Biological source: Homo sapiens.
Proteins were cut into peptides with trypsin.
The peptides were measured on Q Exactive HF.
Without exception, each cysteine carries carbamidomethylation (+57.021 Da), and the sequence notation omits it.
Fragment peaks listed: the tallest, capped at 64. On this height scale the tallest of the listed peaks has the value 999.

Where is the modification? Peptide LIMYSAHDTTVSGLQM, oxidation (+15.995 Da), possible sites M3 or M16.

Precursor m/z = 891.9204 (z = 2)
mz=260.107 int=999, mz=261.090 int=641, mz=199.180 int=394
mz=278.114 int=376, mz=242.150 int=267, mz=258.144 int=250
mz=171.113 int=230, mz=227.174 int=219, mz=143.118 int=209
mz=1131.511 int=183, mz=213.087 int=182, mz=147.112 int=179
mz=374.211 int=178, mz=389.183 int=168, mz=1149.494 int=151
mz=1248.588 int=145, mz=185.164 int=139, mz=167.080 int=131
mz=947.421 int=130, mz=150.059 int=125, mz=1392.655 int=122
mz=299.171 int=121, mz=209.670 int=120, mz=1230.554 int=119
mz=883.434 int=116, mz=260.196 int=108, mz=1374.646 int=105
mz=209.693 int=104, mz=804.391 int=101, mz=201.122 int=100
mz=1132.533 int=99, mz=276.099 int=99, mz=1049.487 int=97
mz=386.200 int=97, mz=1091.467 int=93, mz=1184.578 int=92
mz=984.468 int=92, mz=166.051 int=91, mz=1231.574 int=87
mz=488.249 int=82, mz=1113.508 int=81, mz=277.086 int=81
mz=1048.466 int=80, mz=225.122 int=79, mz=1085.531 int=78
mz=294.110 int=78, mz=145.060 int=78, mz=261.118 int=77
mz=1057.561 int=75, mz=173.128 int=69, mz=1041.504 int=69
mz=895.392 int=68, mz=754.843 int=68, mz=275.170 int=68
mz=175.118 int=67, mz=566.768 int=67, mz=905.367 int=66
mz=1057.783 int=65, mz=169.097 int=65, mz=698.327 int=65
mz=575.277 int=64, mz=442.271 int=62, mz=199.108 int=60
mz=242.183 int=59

Placement on M3 fits y2 at 278.114, b3 at 374.211 and b11 at 1248.588; placement on M16 does not. The peptide is LIM(ox)YSAHDTTVSGLQM, with the modification on M3.

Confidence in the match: confident
Peak assignments:
m/z 150.059: y1
m/z 199.180: a2
m/z 227.174: b2
m/z 258.144: int SGL
m/z 260.107: y2-18
m/z 261.090: y2-17
m/z 278.114: y2
m/z 299.171: int GLQ
m/z 374.211: b3
m/z 386.200: int SGLQ
m/z 575.277: b10^2
m/z 947.421: b8
m/z 984.468: b9-64
m/z 1048.466: b9
m/z 1131.511: b10-18
m/z 1248.588: b11
m/z 1374.646: b13-18
m/z 1392.655: b13